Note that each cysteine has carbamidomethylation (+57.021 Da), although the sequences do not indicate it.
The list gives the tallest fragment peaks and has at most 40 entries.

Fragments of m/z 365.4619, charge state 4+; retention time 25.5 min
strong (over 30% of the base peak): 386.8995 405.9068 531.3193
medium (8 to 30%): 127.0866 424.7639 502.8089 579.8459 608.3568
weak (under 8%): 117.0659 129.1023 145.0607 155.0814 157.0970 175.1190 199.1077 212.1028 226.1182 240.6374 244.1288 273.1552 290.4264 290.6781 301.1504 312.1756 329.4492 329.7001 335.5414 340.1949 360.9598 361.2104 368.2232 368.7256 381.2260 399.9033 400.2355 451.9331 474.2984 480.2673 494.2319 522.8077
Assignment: SGVGPGGVIRVPAHR 99%
Mods: none
Monoisotopic mass: 1457.8215 Da
Precursor mass error: -2.1 ppm
Intensity explained: 93%
Bond coverage: 11 of 14
Measured neutral mass: 1457.818 Da
Order not fixed by the main ion series: S1-G2, R10-V11, P12-A13
Matched peaks: 117.0659 [a2]; 127.0866 [internal GP-CO]; 129.1023 [internal GV-CO]; 145.0607 [b2]; 155.0814 [internal GP]; 157.0970 [internal GV]; 175.1190 [y1]; 212.1028 [internal GPG]; 226.1182 [b3-H2O]; 240.6374 [y4 2+]; 244.1288 [b3]; 273.1552 [a4]; 301.1504 [b4]; 312.1756 [y2]; 329.4492 [y13 4+]; 329.7001 [y13 4+ isotope]; 335.5414 [y9 3+]; 360.9598 [p-H2O 4+]; 361.2104 [p-H2O 4+ isotope]; 368.2232 [y6 2+]; 386.8995 [y11 3+]; 405.9068 [y12 3+]; 424.7639 [y7 2+]; 474.2984 [y8 2+]; 480.2673 [y4]; 494.2319 [b7-H2O]; 502.8089 [y9 2+]; 522.8077 [y10-NH3 2+]; 531.3193 [y10 2+]; 579.8459 [y11 2+]; 608.3568 [y12 2+]

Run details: Fragmentation: HCD. The sample consists of synthetic peptides.